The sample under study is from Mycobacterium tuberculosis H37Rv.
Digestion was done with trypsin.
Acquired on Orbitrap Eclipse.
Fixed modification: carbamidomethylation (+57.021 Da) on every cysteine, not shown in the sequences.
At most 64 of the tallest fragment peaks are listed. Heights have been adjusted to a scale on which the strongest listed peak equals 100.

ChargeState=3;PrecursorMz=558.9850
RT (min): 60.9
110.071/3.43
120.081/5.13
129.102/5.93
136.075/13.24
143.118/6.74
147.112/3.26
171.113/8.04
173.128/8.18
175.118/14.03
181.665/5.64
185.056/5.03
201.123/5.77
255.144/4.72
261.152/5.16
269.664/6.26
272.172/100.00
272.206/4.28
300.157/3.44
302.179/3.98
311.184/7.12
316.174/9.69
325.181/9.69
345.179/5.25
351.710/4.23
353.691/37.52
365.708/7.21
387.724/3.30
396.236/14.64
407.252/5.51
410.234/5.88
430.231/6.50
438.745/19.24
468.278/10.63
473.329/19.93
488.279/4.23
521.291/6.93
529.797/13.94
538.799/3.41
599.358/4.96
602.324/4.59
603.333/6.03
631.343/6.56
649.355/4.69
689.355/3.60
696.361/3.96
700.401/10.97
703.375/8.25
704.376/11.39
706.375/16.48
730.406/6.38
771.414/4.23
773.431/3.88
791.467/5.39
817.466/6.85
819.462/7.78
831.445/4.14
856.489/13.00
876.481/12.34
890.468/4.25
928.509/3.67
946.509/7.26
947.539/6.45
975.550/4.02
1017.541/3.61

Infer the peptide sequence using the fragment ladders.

The neutral mass is 1673.933 Da for the 3+ precursor at m/z 558.9850.

y series, reading in from the C-terminus, initial value water plus a proton (19.018):
y1 175.118: +156.100 = R
y2 272.172: +97.054 = P
y? 599.358: +327.186 = residues left unassigned
y? 700.401: +101.043 = T
y? 856.489: +156.088 = a gap that could be R, or G + V
From the end of the y ladder to the whole peptide (MH+): 818.45 = residues left unassigned

Take a proton (1.007) as the start and read the b series from the N-terminus:
b? 407.252: +406.245 = residues left unassigned
b? 521.291: +114.039 = N
b? 649.355: +128.064 = Q
b? 706.375: +57.020 = G
b? 819.462: +113.087 = L/I
b? 876.481: +57.019 = G
b? 975.550: +99.069 = V

That gives {406.245}NQGLGVT{327.186}PR; these steps do not settle the rest. Read L as L or I.

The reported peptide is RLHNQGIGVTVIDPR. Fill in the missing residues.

RLH accounts for the 406.245 gap (calc. 406.244).
VID accounts for the 327.186 gap (calc. 327.179).
Calculated mass 1673.933 Da; observed 1673.933 Da.

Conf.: 99%
Assigned peaks: immonium H = 110.071; GI-CO internal = 143.118; GI internal = 171.113; VT-CO internal = 173.128; y_1 = 175.118; VT internal = 201.123; y_2-NH3 = 255.144; b_4++ = 261.152; y_2 = 272.172; b_5-H2O++ = 316.174; b_5++ = 325.181; b_6-NH3++ = 345.179; b_6++ = 353.691; b_3 = 407.252; b_7++ = 410.234; b_8-NH3++ = 430.231; b_8++ = 438.745; b_9++ = 488.279; b_4 = 521.291; b_10-H2O++ = 529.797; b_10++ = 538.799; y_5 = 599.358; b_5-H2O = 631.343; b_5 = 649.355; b_6-NH3 = 689.355; y_6 = 700.401; y_13++ = 703.375; b_6 = 706.375; a_7 = 791.467; b_7 = 819.462; y_8 = 856.489; b_8 = 876.481; b_9 = 975.550